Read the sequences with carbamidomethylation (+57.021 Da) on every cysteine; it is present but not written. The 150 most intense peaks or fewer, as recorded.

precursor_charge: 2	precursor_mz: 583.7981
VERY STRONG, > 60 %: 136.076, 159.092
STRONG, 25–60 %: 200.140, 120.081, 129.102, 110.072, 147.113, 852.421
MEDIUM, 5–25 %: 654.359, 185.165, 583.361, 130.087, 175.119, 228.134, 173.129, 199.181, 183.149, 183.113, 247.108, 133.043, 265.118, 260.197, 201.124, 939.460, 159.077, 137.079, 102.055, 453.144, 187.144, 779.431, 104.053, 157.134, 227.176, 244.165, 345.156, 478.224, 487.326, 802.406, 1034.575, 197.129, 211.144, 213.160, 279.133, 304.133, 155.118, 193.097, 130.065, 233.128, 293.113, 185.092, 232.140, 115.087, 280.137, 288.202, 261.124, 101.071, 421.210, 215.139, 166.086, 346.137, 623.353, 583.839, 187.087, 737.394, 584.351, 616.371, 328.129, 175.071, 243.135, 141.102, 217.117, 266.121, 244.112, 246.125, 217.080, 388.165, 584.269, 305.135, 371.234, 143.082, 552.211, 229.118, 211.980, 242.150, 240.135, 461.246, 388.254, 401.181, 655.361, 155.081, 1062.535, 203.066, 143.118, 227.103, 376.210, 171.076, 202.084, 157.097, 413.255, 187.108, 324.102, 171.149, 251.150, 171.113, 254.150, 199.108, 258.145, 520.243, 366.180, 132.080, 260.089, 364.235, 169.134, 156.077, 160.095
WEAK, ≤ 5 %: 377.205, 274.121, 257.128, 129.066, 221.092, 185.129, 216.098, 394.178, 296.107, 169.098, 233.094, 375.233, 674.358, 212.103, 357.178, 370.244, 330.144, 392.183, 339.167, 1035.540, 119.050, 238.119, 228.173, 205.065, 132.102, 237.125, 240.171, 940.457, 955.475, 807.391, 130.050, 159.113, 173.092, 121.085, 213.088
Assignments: 147.113: y1, 260.197: y2, 388.254: y3, 487.326: y4, 244.165: y4++, 616.371: y5, 779.431: y6, 939.460: y7, 228.134: b2, 388.165: b3, 129.102: y1-H2O, 130.087: y1-NH3, 370.244: y3-H2O, 200.140: a2, 339.167: int(EVQ-H2O), 357.178: int(EVQ), 392.183: int(YEV), 453.144: int(CYE), 520.243: int(YEVQ), 552.211: int(CYEV), 101.071: immonium Q, 102.055: immonium E, 133.043: immonium C(cam), 136.076: immonium Y, 137.079: immonium Y isotope, 940.457: y7 isotope
Sequences that fit: {"NLCYEVQIK": "high"}
Mods: only the fixed ones; Monoisotopic mass: 1165.5801 Da; Share of listed intensity explained: 30%; Bonds covered: 7 of 8; Protein match: Pleiotropic ABC efflux transporter of multiple drugs (PDR5, P33302); Location: 873-881; Organism: Saccharomyces cerevisiae; Order not shown by the fragments: N1-L2

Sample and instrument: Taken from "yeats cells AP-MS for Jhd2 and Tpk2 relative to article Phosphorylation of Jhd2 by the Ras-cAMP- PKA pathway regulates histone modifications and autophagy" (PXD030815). The sample was sourced from Saccharomyces cerevisiae. Sample conditions: material: affinity-purified protein complexes from cell lysate; medium: YPD rich medium; time: grown to OD600 1.0; extract: anti-FLAG or IgG bead affinity purification, on-bead trypsin digest. Proteolysis was carried out with trypsin. MS/MS on Q Exactive HF, fragmentation by HCD.